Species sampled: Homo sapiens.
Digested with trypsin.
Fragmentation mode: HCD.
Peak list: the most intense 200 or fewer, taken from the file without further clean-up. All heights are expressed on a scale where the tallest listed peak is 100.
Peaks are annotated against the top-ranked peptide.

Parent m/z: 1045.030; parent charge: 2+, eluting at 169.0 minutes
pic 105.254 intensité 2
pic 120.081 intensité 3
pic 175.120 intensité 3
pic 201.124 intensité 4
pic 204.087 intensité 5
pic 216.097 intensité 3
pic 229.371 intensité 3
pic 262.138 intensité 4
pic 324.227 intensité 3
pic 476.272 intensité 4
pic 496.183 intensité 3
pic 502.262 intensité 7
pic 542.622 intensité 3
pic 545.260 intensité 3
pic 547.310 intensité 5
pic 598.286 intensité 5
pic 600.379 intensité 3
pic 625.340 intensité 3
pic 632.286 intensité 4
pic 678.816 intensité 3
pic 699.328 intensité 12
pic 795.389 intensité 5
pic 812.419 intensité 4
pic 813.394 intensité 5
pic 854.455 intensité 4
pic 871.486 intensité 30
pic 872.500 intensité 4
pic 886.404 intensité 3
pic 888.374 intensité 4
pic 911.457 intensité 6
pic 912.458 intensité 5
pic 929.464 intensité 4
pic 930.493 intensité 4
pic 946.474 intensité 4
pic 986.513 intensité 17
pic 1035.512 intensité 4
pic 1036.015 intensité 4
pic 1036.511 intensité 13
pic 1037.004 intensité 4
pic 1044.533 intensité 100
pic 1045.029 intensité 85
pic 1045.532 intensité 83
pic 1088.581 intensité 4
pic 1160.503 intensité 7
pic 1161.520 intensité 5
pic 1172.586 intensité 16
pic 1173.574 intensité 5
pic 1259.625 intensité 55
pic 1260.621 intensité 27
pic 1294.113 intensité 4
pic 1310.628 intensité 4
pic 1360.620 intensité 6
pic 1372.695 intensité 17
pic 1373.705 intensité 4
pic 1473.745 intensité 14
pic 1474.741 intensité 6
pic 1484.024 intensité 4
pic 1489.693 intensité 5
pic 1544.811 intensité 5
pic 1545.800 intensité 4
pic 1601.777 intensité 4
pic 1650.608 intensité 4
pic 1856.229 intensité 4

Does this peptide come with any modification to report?
No, none to report.

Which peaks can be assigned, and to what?
262.138: y2 +DK, 476.272: y4 +TI, 547.310: y5 +A, 871.486: y8 +PVQ, 986.513: y9 +D, 1172.586: y10 +W, 1259.625: y11 +S, 1372.695: y12 +I, 1473.745: y13 +T, 1544.811: y14 +A, 201.124: b2 +VT, 545.260: b5 +ENT, 854.455: y8-NH3, 598.286: b6-H2O, 699.328: b7-H2O, 812.419: b8-H2O, 813.394: b8-NH3, 1036.511: p-NH3++, 1045.029: p++, 216.097: internal-NT, 1037.004: p-NH3++ M+1, 1045.532: p++ M+1, 1260.621: y11 M+1, 1373.705: y12 M+1, 1474.741: y13 M+1

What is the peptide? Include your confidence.
VTENTATISWDPVQATIDK
Posterior probability: 0.99

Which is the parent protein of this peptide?
Tenascin-N (TNN, Q9UQP3), residues 542 to 560.

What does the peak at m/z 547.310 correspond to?
That peak, m/z 547.310, is y5: the last 5 residues (ATIDK), charge 1+.